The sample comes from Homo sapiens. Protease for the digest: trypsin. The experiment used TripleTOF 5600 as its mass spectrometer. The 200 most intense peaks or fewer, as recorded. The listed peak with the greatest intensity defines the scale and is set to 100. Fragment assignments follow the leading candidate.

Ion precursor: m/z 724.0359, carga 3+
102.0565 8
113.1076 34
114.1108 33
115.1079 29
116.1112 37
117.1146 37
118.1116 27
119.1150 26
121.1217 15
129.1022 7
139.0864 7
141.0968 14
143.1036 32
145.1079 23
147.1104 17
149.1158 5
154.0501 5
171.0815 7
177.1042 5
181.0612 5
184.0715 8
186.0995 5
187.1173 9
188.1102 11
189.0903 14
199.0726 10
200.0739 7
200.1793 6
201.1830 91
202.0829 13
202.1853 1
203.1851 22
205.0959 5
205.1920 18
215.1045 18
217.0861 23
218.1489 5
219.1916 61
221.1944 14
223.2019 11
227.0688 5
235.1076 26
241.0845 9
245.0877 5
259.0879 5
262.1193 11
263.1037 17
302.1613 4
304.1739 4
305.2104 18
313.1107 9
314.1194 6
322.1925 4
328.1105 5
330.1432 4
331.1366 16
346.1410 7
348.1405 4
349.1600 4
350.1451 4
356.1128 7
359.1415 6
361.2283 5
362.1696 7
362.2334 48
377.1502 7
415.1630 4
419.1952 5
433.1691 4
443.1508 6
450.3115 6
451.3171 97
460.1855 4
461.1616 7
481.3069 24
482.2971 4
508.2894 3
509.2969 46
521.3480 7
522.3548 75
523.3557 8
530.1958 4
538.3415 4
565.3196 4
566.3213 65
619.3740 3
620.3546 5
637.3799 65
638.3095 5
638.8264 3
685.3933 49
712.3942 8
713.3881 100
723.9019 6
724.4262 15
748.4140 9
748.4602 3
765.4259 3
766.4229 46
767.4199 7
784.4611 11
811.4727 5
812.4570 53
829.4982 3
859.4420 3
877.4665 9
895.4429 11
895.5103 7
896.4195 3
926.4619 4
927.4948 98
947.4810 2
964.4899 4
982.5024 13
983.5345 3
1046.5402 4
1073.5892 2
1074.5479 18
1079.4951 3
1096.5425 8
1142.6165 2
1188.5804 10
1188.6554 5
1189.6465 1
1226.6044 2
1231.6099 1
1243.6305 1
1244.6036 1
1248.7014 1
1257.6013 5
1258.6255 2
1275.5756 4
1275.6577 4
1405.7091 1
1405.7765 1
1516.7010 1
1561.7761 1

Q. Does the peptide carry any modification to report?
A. Yes, list an iTRAQ 8-plex tag on the N-terminus and an iTRAQ 8-plex tag on K14.

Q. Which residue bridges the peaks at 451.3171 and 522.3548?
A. Between the peaks lies a gap of 71.0377, matching alanine (A), for which the residue mass is 71.0371.

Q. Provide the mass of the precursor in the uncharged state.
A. Evaluating 3 × (m/z − 1.00728) gives 2169.086 Da.

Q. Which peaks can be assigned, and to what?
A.
451.3171 → y1 +K(itraq8)
522.3548 → y2 +A
637.3799 → y3 +D
766.4229 → y4 +E
982.5024 → y6 +SE
1096.5425 → y7 +N
362.2334 → b1 +(itraq8)-G
509.2969 → b2 +F
566.3213 → b3 +G
713.3881 → b4 +F
812.4570 → b5 +V
927.4948 → b6 +D
1074.5479 → b7 +F
1188.5804 → b8 +N
619.3740 → y3-H2O
620.3546 → y3-NH3
748.4140 → y4-H2O
877.4665 → y5-H2O
964.4899 → y6-H2O
1079.4951 → y7-NH3
896.4195 → y13-NH3++
1257.6013 → b9-H2O
1516.7010 → b11-NH3
481.3069 → a2
685.3933 → a4
784.4611 → a5
184.0715 → internal NS-H2O
202.0829 → internal NS
205.0959 → internal FG
235.1076 → internal DF-CO
262.1193 → internal FN
263.1037 → internal DF
362.1696 → internal FVD
305.2104 → intact tag
113.1076 → tag reporter
114.1108 → tag reporter
115.1079 → tag reporter
116.1112 → tag reporter
117.1146 → tag reporter
118.1116 → tag reporter
119.1150 → tag reporter
121.1217 → tag reporter
523.3557 → y2 isotope
767.4199 → y4 isotope

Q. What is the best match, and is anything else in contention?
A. (itraq8)-GFGFVDFNSEEDAK(itraq8) 99%

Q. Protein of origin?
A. Nucleolin (NCL, P19338), residues 611 to 624.